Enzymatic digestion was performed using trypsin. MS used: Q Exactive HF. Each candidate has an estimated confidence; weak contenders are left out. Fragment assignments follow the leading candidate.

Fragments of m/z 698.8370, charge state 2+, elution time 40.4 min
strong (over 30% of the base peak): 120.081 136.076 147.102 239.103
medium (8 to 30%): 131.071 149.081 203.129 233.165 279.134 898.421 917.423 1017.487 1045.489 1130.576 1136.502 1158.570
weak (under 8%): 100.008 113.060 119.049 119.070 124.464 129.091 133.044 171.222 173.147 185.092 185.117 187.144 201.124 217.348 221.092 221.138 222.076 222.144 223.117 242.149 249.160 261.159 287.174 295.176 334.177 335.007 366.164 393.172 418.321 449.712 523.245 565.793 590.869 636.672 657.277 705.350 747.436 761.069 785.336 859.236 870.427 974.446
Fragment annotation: y2 = 239.103, y10 = 1136.502, b2 = 261.159, b5 = 705.350, b7 = 917.423, b8 = 974.446, b9 = 1045.489, b9^2 = 523.245, b10 = 1158.570, y2-H2O = 221.092, y3-H2O = 334.177, a2 = 233.165, a9 = 1017.487, a10 = 1130.576, int GAL = 242.149, imm. F = 120.081, imm. C(cam) = 133.044, imm. Y = 136.076
Call: FLC(+57.02)QRPDGALYG
Conf.: 99%
Also possible: none
Intensity explained: 58% | Peptide ends: one end was not made by the enzyme